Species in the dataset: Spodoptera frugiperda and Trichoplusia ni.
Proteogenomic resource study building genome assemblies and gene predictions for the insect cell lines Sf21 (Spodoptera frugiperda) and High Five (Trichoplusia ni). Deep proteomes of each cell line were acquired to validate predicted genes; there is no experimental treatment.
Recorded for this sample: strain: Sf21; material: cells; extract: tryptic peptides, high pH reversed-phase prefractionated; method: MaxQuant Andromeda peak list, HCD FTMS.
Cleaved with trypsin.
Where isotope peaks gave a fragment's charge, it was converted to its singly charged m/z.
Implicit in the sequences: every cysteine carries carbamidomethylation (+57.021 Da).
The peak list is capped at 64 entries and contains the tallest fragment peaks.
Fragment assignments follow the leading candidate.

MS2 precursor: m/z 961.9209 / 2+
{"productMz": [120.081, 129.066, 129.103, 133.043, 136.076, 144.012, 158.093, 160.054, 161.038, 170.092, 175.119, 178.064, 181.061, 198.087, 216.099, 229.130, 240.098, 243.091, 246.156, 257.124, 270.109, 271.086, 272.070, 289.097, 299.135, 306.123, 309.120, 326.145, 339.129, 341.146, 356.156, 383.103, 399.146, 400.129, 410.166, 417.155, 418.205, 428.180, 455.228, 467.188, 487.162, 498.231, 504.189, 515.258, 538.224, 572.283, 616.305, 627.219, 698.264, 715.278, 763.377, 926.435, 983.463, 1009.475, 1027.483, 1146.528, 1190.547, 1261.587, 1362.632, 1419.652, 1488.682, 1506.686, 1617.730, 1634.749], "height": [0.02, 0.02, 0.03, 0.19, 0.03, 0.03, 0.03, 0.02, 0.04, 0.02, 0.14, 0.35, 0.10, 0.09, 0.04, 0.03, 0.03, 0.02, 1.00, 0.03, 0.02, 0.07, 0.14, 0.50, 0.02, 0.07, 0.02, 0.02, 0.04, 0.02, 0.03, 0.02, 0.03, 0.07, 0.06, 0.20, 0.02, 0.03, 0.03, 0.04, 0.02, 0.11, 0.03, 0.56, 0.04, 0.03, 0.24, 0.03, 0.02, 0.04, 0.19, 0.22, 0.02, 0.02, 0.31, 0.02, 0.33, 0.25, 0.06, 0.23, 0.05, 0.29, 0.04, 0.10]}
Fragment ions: 246.156 -> y2, 515.258 -> y5, 289.097 -> b2, 1190.547 -> y10, 1027.483 -> y9, 1506.686 -> y14, 1261.587 -> y11, 616.305 -> y6, 1419.652 -> y13, 926.435 -> y8, 417.155 -> b3, 133.043 -> a1, 763.377 -> y7, 175.119 -> y1, 272.070 -> b2-NH3, 498.231 -> y5-NH3, 1634.749 -> y15, 198.087 -> QS-H2O internal, 271.086 -> b2-H2O, 400.129 -> b3-NH3, 1362.632 -> y12, 1488.682 -> y14-H2O, 1617.730 -> y15-NH3, 715.278 -> b7-H2O, 216.099 -> QS internal, 257.124 -> QQ internal, 136.076 -> Imm-Y, 504.189 -> b4, 428.180 -> YTY internal, 229.130 -> y2-NH3, 399.146 -> b3-H2O, 158.093 -> y1-NH3, 341.146 -> PGDA internal, 487.162 -> b4-NH3, 270.109 -> PGD internal, 120.081 -> Imm-F, 1009.475 -> y9-H2O, 418.205 -> y4
Rank 1: CQQSGTAYTYFTPGDAR (prob. 0.99)
Monoisotopic mass: 1921.8265 Da
Cleavages seen: 14 of 16
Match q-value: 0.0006
Protein: RNA helicase (LOC118273842, A0A9R0ENI8)
Species: Spodoptera frugiperda
Stretches of unproven order: C1-Q2, G14-D15